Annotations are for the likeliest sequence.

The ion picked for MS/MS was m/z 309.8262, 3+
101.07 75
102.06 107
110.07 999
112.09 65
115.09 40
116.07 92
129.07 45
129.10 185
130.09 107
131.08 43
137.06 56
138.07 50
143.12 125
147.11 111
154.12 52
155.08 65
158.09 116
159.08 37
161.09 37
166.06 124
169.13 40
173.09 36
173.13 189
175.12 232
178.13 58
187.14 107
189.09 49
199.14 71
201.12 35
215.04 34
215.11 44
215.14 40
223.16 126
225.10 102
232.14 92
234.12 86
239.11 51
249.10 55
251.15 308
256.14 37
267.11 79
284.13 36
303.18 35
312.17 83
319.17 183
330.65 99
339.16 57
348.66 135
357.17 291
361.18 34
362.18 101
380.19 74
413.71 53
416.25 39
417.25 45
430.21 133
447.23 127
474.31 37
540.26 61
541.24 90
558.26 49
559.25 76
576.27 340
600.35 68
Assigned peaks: 101.07 (imm(Q)); 102.06 (imm(E)); 110.07 (imm(H)); 112.09 (imm(R-NH3)); 158.09 (y1-NH3); 175.12 (y1); 187.14 (a2); 215.11 (y2-NH3); 215.14 (b2); 223.16 (int(LH-CO)); 232.14 (y2); 239.11 (int(HE-CO)); 249.10 (int(HE-H2O)); 251.15 (int(LH)); 267.11 (int(HE)); 319.17 (y3); 348.66 (y6-NH3++); 357.17 (y6++); 362.18 (int(LHE-H2O)); 380.19 (int(LHE)); 413.71 (y7++); 430.21 (y4-NH3); 447.23 (y4); 558.26 (y5-H2O); 559.25 (y5-NH3); 576.27 (y5)
Possible peptides: {"TLHEQSGR": "confident"}
Mods: none; Elemental formula: C37H62N14O14; Precursor error: -0.2 ppm; Intensity explained: 61%; Cleavages seen: 7 of 7; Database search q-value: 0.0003; Stretches of unproven order: none

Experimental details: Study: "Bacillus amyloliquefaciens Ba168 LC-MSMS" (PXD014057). The sample under study is from Bacillus amyloliquefaciens. Cleavage enzyme: trypsin. Acquired on Q Exactive.